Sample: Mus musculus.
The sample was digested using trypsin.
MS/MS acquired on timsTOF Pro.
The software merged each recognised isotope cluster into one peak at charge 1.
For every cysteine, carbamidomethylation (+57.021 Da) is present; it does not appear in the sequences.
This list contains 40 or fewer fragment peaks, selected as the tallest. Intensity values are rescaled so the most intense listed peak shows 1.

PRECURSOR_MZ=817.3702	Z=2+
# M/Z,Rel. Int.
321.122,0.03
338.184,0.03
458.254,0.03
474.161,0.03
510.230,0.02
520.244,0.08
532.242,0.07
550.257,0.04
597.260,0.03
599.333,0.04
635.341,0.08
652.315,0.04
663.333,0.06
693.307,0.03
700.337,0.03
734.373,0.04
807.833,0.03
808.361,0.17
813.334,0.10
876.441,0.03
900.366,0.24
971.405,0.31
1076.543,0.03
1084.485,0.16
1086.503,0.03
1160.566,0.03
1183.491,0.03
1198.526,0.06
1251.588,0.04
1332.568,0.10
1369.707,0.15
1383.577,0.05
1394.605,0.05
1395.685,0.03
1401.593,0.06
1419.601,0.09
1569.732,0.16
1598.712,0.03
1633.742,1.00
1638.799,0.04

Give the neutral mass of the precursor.
1632.726 Da, which is the difference m/z − 1.00728 multiplied by 2.

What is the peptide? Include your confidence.
#1 TLSTM[Oxidation]IASDTSGDYR [99%]

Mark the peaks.
- y2, 338.18
- y4, 510.23
- b5-H2O, 532.24
- b5, 550.26
- y5, 597.26
- b6-CH4SO, 599.33
- a6, 635.34
- b6, 663.33
- b7, 734.37
- p-H2O++, 808.36
- y7, 813.33
- y8, 900.37
- y9, 971.41
- y10, 1084.49
- y12, 1332.57
- y13-H2O, 1401.59
- y13, 1419.60
- p, 1633.74

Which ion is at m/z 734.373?
At m/z 734.373 the ion is b7, which denotes the first 7 residues (TLSTMIA), charge 1+.

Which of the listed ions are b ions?
b5, b6 and b7.

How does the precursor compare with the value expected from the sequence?
Expected m/z 817.3723; deviation -2.6 ppm.